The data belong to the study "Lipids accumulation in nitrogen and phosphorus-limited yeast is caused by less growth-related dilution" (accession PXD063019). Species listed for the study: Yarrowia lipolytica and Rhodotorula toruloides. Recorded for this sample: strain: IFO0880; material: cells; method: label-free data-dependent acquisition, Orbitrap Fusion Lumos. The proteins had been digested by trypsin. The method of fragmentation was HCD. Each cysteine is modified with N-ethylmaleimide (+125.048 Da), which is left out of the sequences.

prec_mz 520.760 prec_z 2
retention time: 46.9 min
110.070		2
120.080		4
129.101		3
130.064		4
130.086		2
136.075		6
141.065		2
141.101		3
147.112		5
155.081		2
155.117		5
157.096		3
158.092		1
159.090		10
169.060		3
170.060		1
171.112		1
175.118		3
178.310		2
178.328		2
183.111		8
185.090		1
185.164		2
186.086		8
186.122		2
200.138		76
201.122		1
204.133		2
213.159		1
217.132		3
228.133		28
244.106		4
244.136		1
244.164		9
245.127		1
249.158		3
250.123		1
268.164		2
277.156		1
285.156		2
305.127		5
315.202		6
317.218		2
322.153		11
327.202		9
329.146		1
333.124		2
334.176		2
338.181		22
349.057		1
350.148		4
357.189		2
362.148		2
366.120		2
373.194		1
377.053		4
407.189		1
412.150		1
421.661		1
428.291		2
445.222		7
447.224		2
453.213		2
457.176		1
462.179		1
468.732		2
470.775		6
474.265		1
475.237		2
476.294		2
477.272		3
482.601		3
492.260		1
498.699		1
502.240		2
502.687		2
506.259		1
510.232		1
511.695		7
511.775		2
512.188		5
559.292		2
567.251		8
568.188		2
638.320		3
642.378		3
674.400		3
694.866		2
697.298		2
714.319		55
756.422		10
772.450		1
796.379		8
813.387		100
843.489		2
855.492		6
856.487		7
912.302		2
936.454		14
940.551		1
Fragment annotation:
175.118  y(1)
338.181  y(2)
453.213  y(3)
567.251  y(4)
714.319  y(5)
813.387  y(6)
228.133  b(2)
327.202  b(3)
474.265  b(4)
158.092  y(1)-NH3
697.298  y(5)-NH3
200.138  a(2)
185.164  internal IV-CO
213.159  internal IV
120.080  imm F
136.075  imm Y
Proposed sequence: NIVFNDYR
How sure: 0.99
Elemental formula: C47H69N13O14
Calculated monoisotopic mass: 1039.5087 Da
Explained intensity: 55%
Residues the ladder does not order: N1-I2